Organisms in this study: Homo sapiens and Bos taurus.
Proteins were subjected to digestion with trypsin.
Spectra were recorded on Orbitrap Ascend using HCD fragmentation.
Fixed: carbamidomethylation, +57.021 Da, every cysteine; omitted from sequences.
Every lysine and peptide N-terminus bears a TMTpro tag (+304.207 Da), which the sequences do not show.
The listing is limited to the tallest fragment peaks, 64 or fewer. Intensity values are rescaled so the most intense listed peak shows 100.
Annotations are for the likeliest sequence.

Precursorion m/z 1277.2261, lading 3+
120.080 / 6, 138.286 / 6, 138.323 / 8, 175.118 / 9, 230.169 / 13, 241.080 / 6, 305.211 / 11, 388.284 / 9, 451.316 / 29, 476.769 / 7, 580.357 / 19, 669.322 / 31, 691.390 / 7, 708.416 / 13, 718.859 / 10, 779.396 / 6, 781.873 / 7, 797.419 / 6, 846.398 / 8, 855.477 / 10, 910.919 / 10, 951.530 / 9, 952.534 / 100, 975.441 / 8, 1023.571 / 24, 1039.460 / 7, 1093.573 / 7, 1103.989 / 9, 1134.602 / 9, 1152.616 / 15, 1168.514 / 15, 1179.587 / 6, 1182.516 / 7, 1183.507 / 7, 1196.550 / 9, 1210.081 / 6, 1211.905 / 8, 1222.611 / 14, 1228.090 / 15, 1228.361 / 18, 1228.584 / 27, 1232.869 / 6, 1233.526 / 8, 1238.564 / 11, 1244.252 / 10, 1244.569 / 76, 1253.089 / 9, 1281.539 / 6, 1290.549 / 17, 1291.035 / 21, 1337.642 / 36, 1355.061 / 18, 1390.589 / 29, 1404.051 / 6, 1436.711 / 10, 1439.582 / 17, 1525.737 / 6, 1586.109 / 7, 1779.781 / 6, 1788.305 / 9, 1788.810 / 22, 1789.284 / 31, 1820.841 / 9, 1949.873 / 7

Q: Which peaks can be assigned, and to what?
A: 120.080: imm(F), 305.211: intact tag, 451.316: y1, 476.769: y5²⁺, 580.357: y2, 669.322: b8²⁺, 691.390: y3-NH3, 708.416: y3, 718.859: b9²⁺, 781.873: b11-H3PO4²⁺, 846.398: b12-H3PO4²⁺, 855.477: y4, 910.919: b13-H3PO4²⁺, 952.534: y5, 975.441: b14-H3PO4²⁺, 1023.571: y6, 1039.460: b15-H3PO4²⁺, 1093.573: b6, 1103.989: b16-H3PO4²⁺, 1134.602: y7-H2O, 1152.616: y7, 1168.514: b17-H3PO4²⁺, 1222.611: b7, 1244.569: precursor-H3PO4³⁺, 1290.549: b19-H3PO4²⁺, 1337.642: b8, 1355.061: b20-H3PO4²⁺, 1390.589: b21-H3PO4²⁺, 1404.051: b20²⁺, 1436.711: b9, 1439.582: b21²⁺, 1525.737: y10, 1820.841: b13-H3PO4, 1949.873: b14-H3PO4

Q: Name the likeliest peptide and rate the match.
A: QREMLMEDVGS[+79.9663]EEEQEEEDEAPFQEK, probability 99%

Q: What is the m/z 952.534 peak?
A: Peak m/z 952.534 -> y5: the last 5 residues (PFQEK), charge 1+.